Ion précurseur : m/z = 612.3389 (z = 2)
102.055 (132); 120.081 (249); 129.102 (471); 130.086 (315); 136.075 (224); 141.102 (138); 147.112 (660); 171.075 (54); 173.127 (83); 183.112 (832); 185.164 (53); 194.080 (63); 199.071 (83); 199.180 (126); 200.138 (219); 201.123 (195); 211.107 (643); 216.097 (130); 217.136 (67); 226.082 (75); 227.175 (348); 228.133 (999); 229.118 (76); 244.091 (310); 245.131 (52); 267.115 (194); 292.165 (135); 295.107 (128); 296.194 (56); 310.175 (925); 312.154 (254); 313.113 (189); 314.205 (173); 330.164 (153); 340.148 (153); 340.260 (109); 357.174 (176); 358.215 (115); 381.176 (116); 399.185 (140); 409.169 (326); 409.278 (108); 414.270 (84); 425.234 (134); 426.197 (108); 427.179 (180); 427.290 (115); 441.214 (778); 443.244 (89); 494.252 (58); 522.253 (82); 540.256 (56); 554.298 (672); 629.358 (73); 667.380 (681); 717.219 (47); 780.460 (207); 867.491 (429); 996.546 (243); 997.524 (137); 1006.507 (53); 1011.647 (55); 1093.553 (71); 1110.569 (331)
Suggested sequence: LNESILLM[+15.9949]FK - 99%
PTMs: oxidation on M8 | Mass error: +0.1 ppm | Share of listed intensity explained: 76% | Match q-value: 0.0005 | Source protein: Uncharacterized protein (DASC09_020490, A0AAV5QJX4) | Position in protein: 38-47 | Order not shown by the fragments: M8-F9
What each peak is: {"y1": 147.112, "y3": 441.214, "y4": 554.298, "y5": 667.380, "y6": 780.460, "y7": 867.491, "y8": 996.546, "y9": 1110.569, "b2": 228.133, "b3": 357.174, "y1-H2O": 129.102, "y1-NH3": 130.086, "y9-NH3": 1093.553, "b2-NH3": 211.107, "b3-NH3": 340.148, "b4-H2O": 426.197, "b4-NH3": 427.179, "b5-NH3": 540.256, "a2": 200.138, "internal-SI-CO": 173.127, "internal-SI-H2O": 183.112, "internal-IL-CO": 199.180, "internal-SI": 201.123, "internal-NE-CO": 216.097, "internal-NE-H2O": 226.082, "internal-IL": 227.175, "internal-NE": 244.091, "internal-M[+15.9949]F-CO": 267.115, "internal-M[+15.9949]F": 295.107, "internal-SIL-H2O": 296.194, "internal-ESI-H2O": 312.154, "internal-SIL": 314.205, "internal-ESI": 330.164, "internal-ILL": 340.260, "internal-SILL": 427.290, "internal-ESIL": 443.244, "E immonium": 102.055, "F immonium": 120.081}

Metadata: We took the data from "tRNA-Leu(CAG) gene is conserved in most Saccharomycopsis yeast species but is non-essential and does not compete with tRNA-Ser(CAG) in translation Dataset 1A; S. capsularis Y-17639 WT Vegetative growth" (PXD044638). The sample was obtained from Saccharomycopsis capsularis. Recorded for this sample: strain: NRRL Y-17639; genotype: wild type; material: cells; medium: YPD agar; time: vegetative growth, 3 days. Protease for the digest: trypsin. For these measurements the instrument was Q Exactive. Charge deconvolution was applied to those fragments whose charge was readable.